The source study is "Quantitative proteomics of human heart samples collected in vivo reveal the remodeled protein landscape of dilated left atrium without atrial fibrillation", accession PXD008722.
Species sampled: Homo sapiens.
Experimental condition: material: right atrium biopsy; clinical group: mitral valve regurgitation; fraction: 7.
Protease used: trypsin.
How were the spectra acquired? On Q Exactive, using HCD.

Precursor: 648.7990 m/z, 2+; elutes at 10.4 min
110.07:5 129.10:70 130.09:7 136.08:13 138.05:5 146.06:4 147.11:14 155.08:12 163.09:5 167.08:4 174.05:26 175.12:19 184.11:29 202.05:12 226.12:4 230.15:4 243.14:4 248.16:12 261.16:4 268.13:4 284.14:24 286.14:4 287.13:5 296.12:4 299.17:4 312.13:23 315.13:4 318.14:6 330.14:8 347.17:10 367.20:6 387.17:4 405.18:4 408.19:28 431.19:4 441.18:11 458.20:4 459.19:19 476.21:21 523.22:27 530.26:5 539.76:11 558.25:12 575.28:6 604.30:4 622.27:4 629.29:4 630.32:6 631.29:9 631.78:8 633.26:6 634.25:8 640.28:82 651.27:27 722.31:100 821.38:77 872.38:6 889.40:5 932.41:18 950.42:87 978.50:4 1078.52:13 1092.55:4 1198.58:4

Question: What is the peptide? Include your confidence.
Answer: W[Dioxidation]KEVAQDC[Carbamidomethyl]TK (90%)

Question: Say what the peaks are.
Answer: 147.11 -> y1, 248.16 -> y2, 408.19 -> y3, 523.22 -> y4, 651.27 -> y5, 722.31 -> y6, 821.38 -> y7, 950.42 -> y8, 1078.52 -> y9, 539.76 -> y9++, 347.17 -> b2, 476.21 -> b3, 575.28 -> b4, 889.40 -> b7, 129.10 -> y1-H2O, 130.09 -> y1-NH3, 230.15 -> y2-H2O, 633.26 -> y5-H2O, 634.25 -> y5-NH3, 932.41 -> y8-H2O, 330.14 -> b2-NH3, 458.20 -> b3-H2O, 459.19 -> b3-NH3, 558.25 -> b4-NH3, 629.29 -> b5-NH3, 872.38 -> b7-NH3, 640.28 -> parent-NH3++, 299.17 -> int VAQ, 315.13 -> int AQD

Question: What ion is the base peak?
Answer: The ion observed at m/z 722.31 is y6. It represents the last 6 residues (AQDCTK), charge 1+.

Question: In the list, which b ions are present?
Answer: b2, b3, b4 and b7.